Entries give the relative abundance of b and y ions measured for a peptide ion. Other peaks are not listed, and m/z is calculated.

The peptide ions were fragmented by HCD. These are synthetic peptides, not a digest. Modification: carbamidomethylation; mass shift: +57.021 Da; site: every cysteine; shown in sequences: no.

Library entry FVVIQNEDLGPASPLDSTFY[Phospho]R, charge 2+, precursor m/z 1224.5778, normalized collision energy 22
175.119	10	y1+
247.144	8	b2+
346.213	20	b3+
418.149	19	y2+
459.297	16	b4+
565.217	17	y3+
587.355	20	b5+
666.265	13	y4+
701.398	14	b6+
753.297	24	y5+
830.441	20	b7+
868.324	20	y6+
945.468	39	b8+
995.433	22	y17++
1051.975	44	y18++
1058.552	79	b9+
1078.460	100	y8+
1101.509	22	y19++
1115.573	53	b10+
1165.493	54	y9+
1236.530	4	y10+
1283.663	25	b12+
1333.582	67	y11+
1370.695	30	b13+
1390.604	77	y12+
1503.688	13	y13+
1580.832	4	b15+
1618.715	11	y14+
1747.757	3	y15+
1861.800	4	y16+

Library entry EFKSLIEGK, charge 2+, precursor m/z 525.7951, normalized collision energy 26
147.113	12	y1+
204.134	88	y2+
277.118	12	b2+
333.177	29	y3+
387.740	41	y7++
446.261	24	y4+
461.274	71	y8++
559.345	24	y5+
646.377	100	y6+
718.413	6	b6+
774.472	53	y7+
847.456	12	b7+
904.477	6	b8+

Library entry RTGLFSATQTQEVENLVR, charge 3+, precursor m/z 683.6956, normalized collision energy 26
175.119	28	y1+
274.187	24	y2+
331.685	3	b6++
367.203	5	b7++
387.271	9	y3+
417.727	23	b8++
428.262	13	b4+
481.756	6	b9++
493.767	9	y8++
501.314	35	y4+
532.280	33	b10++
544.291	16	y9++
575.330	32	b5+
596.309	11	b11++
608.320	3	y10++
630.357	75	y5+
658.844	5	y11++
660.831	41	b12++
662.362	23	b6+
710.365	5	b13++
729.425	84	y6+
733.399	72	b7+
774.886	5	b14++
831.908	3	b15++
834.447	51	b8+
858.468	100	y7+
888.450	14	b16++
962.505	54	b9+
986.527	54	y8+
1063.553	22	b10+
1087.574	52	y9+
1191.612	6	b11+
1215.633	8	y10+
1316.680	3	y11+
1320.654	9	b12+

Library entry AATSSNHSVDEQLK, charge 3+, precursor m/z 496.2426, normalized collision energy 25
143.081	14	b2+
147.113	2	y1+
244.129	2	b3+
428.201	1	b9++
478.246	3	y8++
517.298	3	y4+
535.267	2	y9++
578.783	11	y10++
622.299	30	y11++
632.325	3	y5+
672.823	100	y12++
708.342	17	y13++
731.393	3	y6+
818.425	5	y7+

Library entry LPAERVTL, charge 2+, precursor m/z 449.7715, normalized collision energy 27
132.102	2	y1+
211.144	3	b2+
233.150	2	y2+
384.224	3	b7++
393.229	100	y7++
488.319	2	y4+
617.362	7	y5+
688.399	32	y6+
785.452	28	y7+

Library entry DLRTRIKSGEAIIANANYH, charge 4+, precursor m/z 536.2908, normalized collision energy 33
156.077	51	y1+
229.118	6	b2+
309.635	2	y5++
319.140	13	y2+
345.154	2	y6++
401.696	2	y7++
409.898	6	b11+++
433.183	8	y3+
447.593	4	b12+++
504.220	10	y4+
514.304	1	b9++
578.825	10	b10++
614.344	60	b11++
618.263	22	y5+
670.886	100	b12++
689.300	24	y6+
727.428	15	b13++
762.946	4	b14++
802.384	7	y7+
819.968	1	b15++

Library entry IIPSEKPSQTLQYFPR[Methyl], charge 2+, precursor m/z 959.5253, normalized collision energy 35
189.135	2	y1+
227.175	3	b2+
286.187	4	y2+
596.319	3	y4+
625.830	3	y10++
689.878	7	y11++
724.378	4	y5+
837.462	4	y6+
846.441	21	y14++
938.509	6	y7+
1066.568	3	y8+
1153.600	7	y9+
1194.673	2	b11+
1250.653	100	y10+
1378.748	3	y11+
1594.822	3	y13+
1691.875	6	y14+

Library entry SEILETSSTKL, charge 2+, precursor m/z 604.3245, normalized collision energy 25
132.102	5	y1+
217.082	88	b2+
260.197	7	y2+
330.166	65	b3+
361.245	4	y3+
439.745	2	y8++
443.250	17	b4+
448.277	8	y4+
496.287	20	y9++
535.309	13	y5+
538.777	4	b10++
572.293	13	b5+
636.356	38	y6+
673.340	4	b6+
760.372	2	b7+
765.399	78	y7+
878.483	100	y8+
948.452	2	b9+
991.567	61	y9+
1076.547	3	b10+

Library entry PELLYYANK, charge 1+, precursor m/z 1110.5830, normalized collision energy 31
147.113	3	y1+
227.103	52	b2+
261.156	14	y2+
332.193	16	y3+
340.187	100	b3+
453.271	52	b4+
495.256	49	y4+
616.334	37	b5+
658.320	35	y5+
771.404	9	y6+
779.397	17	b6+
850.435	10	b7+
884.488	8	y7+

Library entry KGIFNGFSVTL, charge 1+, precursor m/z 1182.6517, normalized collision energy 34
186.124	10	b2+
233.150	15	y2+
299.208	34	b3+
419.250	4	y4+
446.276	84	b4+
560.319	56	b5+
617.341	51	b6+
737.383	8	y7+
764.409	100	b7+
851.441	78	b8+
950.509	97	b9+
1051.557	40	b10+

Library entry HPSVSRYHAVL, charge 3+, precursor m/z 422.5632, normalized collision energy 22
132.102	17	y1+
231.170	8	y2+
235.119	6	b2+
414.212	4	b7++
423.235	39	y7++
482.741	26	b8++
516.285	2	y9++
518.260	100	b9++
564.812	36	y10++
567.794	37	b10++
827.416	2	b7+

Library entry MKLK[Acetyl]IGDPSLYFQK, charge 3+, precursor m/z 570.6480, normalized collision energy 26
147.113	6	y1+
260.143	6	b2+
272.170	3	b4++
275.171	6	y2+
293.155	3	y4++
328.712	3	b5++
349.697	3	y5++
373.227	4	b3+
414.736	15	b7++
422.240	18	y3+
441.740	100	y7++
499.253	2	y8++
506.778	5	b9++
543.332	24	b4+
563.320	2	b10++
585.303	47	y4+
656.416	15	b5+
698.387	29	y5+
713.438	6	b6+
785.419	31	y6+
789.948	5	y13++
828.465	55	b7+
882.472	40	y7+
997.499	2	y8+
1012.550	10	b9+
1054.520	8	y9+
1125.634	4	b10+

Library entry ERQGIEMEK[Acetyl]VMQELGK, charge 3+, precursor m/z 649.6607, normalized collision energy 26
147.113	32	y1+
204.134	30	y2+
317.218	7	y3+
353.184	9	y6++
357.182	6	b6++
402.718	9	y7++
487.771	9	y8++
552.292	6	y9++
572.277	41	b9++
574.320	23	y5+
584.315	25	b5+
621.811	7	b10++
687.331	7	b11++
705.360	100	y6+
713.358	41	b6+
804.428	78	y7+
815.882	17	b13++
844.398	24	b7+
973.441	18	b8+
974.534	33	y8+
1103.577	8	y9+
1143.546	23	b9+
1242.615	8	b10+

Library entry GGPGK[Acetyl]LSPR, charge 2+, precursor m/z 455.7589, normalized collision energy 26
175.119	3	y1+
212.103	2	b3+
269.124	3	b4+
272.172	8	y2+
359.204	15	y3+
398.737	100	y7++
427.248	7	y8++
439.230	13	b5+
472.288	30	y4+
552.314	4	b6+
639.346	2	b7+
642.393	10	y5+
699.415	17	y6+
796.468	3	y7+